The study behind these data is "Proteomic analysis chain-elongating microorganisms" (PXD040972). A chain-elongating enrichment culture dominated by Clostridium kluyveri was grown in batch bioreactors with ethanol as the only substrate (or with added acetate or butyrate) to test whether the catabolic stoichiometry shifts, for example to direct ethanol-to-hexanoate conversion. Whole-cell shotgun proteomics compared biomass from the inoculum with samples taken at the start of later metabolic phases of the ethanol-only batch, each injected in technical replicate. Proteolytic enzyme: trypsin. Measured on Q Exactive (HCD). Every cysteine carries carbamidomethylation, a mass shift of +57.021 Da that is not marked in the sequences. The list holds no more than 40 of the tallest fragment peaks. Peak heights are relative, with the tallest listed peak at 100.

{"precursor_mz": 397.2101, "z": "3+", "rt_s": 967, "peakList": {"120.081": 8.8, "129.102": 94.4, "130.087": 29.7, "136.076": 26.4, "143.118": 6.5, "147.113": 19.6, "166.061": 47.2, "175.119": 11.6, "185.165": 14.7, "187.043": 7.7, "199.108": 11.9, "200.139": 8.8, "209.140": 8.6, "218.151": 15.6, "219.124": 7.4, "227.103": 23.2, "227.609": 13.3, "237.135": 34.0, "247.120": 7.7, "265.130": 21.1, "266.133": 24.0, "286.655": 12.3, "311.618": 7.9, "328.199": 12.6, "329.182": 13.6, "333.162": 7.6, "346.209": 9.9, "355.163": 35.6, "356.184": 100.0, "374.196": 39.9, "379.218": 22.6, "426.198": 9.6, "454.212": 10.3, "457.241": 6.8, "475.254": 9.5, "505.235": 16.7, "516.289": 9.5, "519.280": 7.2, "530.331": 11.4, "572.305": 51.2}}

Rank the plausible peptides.
HVHMLPEQAK (99%)

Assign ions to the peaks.
y1-H2O (129.102), y1-NH3 (130.087), y1 (147.113), int. PE-CO (199.108), y2-H2O (200.139), a2 (209.140), y2 (218.151), b2-H2O (219.124), int. PE (227.103), b2 (237.135), y5^2 (286.655), y3-H2O (328.199), y3-NH3 (329.182), y3 (346.209), int. PEQ (355.163), b3-H2O (356.184), b3 (374.196), int. PEQA (426.198), y4-H2O (457.241), y4 (475.254), b4 (505.235), y5 (572.305)